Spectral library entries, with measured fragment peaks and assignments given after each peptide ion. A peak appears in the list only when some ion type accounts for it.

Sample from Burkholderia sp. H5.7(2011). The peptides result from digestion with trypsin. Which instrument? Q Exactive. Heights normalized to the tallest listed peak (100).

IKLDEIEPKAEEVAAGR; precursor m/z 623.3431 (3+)
175.12 21 y1+
200.10 3 internal AAG
201.12 11 internal LD-CO
215.11 3 y2-NH3+
215.14 4 internal EI-CO
226.16 22 internal PK
229.12 12 internal LD
232.14 2 y2+
242.19 21 b2+
243.13 7 internal EI
245.08 11 internal DE
303.18 3 y3+
337.26 4 b3-H2O+
340.15 2 internal LDE-H2O
355.27 10 b3+
358.16 29 internal LDE
374.22 18 y4+
465.75 3 y9++
471.24 5 internal LDEI
473.28 17 y5+
487.20 10 internal DEIE
514.28 54 y10++
569.79 18 y11-H2O++
585.65 25 y16+++
585.98 29 y16+++ isotope
599.34 4 b5+
602.33 18 y6+
635.34 10 y12++
699.86 19 y13++
731.36 26 y7+
739.39 4 b13-NH3++
757.38 34 y14++
802.40 45 y8+
804.91 5 y15-H2O++
813.92 100 y15++
841.47 8 b7+
877.96 15 y16++
930.49 8 y9+
1027.55 67 y10+
1156.59 15 y11+
P(correct): 99%